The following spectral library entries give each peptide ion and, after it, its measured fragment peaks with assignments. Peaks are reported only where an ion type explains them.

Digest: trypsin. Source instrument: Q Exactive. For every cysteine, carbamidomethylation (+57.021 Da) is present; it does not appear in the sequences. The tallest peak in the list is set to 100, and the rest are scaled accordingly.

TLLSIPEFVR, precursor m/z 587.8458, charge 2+
175.118; 5 (y1) | 187.143; 91 (a2) | 201.122; 3 (LS internal) | 215.137; 58 (b2) | 227.101; 1 (PE internal) | 324.175; 3 (y5^2) | 328.221; 5 (b3) | 374.168; 2 (PEF internal) | 397.241; 22 (b4-H2O) | 415.252; 4 (b4) |
421.252; 6 (y3) | 630.319; 4 (y5-NH3) | 647.346; 100 (y5) | 760.428; 13 (y6) | 847.460; 59 (y7) | 960.543; 63 (y8)
Probability: 99%

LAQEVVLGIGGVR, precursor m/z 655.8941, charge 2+
157.133; 13 (a2) | 175.118; 24 (y1) | 185.127; 15 (b2) | 185.164; 9 (VL-CO internal) | 213.158; 3 (VL internal) | 258.107; 14 (QE internal) | 313.185; 17 (b3) | 329.143; 3 (AQE internal) | 357.175; 7 (QEV internal) | 388.228; 23 (y4) |
442.228; 11 (b4) | 501.312; 6 (y5) | 541.296; 3 (b5) | 554.824; 24 (y11-H2O^2) | 558.333; 99 (y6) | 671.415; 69 (y7) | 770.483; 100 (y8) | 869.552; 46 (y9) | 998.592; 36 (y10) | 1126.656; 3 (y11)
Probability: 99%

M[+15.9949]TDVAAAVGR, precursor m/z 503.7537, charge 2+
157.096; 6 (VG internal) | 175.118; 21 (y1) | 221.095; 4 (a2) | 232.139; 8 (y2) | 249.089; 29 (b2) | 331.207; 2 (y3) | 364.115; 18 (b3) | 402.244; 21 (y4) | 473.279; 42 (y5) | 544.318; 100 (y6) |
643.385; 39 (y7) | 758.410; 45 (y8) | 859.463; 5 (y9)
Probability: 99%